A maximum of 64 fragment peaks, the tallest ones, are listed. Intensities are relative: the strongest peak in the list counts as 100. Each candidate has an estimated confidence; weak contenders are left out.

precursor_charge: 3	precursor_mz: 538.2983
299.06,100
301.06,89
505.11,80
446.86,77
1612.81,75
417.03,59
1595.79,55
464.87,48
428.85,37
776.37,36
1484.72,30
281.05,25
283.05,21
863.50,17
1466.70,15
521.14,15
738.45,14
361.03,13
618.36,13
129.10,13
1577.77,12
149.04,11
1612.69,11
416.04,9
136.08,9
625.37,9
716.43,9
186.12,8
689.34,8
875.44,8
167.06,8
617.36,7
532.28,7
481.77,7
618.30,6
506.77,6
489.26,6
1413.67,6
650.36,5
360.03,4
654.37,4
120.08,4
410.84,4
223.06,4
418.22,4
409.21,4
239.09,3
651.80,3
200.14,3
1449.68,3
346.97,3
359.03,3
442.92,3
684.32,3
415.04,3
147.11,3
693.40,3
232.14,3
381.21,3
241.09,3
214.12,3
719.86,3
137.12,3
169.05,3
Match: AKPVTQIVSAEAWGR
Estimated confidence: highly likely, 90%
PTMs: none; Precursor mass error: -0.1 ppm; Intensity explained: 9%; Residues the ladder does not order: A1-K2, P3-Q6, G14-R15
Fragment assignments: [(232.14, "y2"), (418.22, "y3"), (489.26, "y4"), (618.30, "y5"), (689.34, "y6"), (776.37, "y7"), (875.44, "y8"), (200.14, "b2"), (625.37, "b6"), (738.45, "b7")]

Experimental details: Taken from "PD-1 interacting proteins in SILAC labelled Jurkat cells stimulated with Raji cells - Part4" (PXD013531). Species sampled: Homo sapiens. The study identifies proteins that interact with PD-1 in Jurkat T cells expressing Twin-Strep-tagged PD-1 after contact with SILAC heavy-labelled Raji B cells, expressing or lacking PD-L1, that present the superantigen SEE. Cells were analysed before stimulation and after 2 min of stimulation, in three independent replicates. The digest was prepared with trypsin. The instrument used was Orbitrap Fusion Lumos. These are deconvoluted peaks, so an ion of higher charge, the precursor included, can appear at its 1+ m/z.